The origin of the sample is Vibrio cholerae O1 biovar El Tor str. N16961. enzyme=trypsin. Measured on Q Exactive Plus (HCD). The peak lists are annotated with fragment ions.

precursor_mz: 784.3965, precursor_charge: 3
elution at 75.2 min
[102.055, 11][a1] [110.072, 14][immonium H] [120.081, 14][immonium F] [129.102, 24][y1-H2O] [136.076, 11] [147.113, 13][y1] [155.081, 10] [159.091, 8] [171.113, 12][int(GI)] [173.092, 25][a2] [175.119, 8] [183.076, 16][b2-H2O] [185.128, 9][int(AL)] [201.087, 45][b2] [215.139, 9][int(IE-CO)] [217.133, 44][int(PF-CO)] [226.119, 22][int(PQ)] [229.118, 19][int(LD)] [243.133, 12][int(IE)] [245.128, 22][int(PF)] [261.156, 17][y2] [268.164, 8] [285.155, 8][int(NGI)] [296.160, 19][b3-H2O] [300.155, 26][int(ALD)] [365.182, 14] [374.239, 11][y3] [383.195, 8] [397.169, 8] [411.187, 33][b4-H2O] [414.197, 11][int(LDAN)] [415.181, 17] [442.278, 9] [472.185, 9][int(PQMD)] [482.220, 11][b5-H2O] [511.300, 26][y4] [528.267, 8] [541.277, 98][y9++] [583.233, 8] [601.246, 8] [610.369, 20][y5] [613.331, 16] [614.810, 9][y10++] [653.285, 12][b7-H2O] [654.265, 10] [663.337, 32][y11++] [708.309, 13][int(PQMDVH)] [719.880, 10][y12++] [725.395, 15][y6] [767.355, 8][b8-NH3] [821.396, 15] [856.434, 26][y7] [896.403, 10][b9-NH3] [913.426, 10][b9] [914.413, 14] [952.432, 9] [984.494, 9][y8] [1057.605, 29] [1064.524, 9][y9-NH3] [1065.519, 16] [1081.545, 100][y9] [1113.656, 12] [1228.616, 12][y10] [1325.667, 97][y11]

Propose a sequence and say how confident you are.
EALDANGIEIPFPQMDVHLNK
Conf.: 99%

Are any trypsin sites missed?
It has none.

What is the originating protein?
Small-conductance mechanosensitive channel (VC_0480, Q9KUN5), residues 265 to 285.

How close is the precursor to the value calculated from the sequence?
Calculation gives m/z 784.3949, hence an error of +2.1 ppm.

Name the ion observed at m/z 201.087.
m/z 201.087 is labelled b2, which refers to the first 2 residues (EA), charge 1+.